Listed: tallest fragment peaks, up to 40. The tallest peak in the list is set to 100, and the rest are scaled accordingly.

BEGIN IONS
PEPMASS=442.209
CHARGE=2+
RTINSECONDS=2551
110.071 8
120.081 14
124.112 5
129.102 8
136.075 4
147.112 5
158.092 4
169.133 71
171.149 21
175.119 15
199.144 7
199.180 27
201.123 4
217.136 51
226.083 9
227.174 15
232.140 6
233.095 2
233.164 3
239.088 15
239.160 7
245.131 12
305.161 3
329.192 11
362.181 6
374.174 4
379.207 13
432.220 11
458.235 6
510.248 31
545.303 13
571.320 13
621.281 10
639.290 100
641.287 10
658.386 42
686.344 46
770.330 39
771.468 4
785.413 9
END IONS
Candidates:
  LMEMGFR, 99%
Formula: C38H62N10O10S2 | Monoisotopic mass: 882.4092 Da | Bonds covered: 5 of 6 | Protein's organism: Homo sapiens | Observed mass: 882.403 Da | Stretches of unproven order: G5-F6
Annotated peaks: 120.081 [imm. F] | 158.092 [y1-NH3] | 175.119 [y1] | 217.136 [a2] | 245.131 [b2] | 305.161 [y2-NH3] | 362.181 [y3-NH3] | 374.174 [b3] | 379.207 [y3] | 510.248 [y4] | 621.281 [y5-H2O] | 639.290 [y5] | 770.330 [y6]

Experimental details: Sampled organism(s): Homo sapiens. Fragmentation mode: HCD.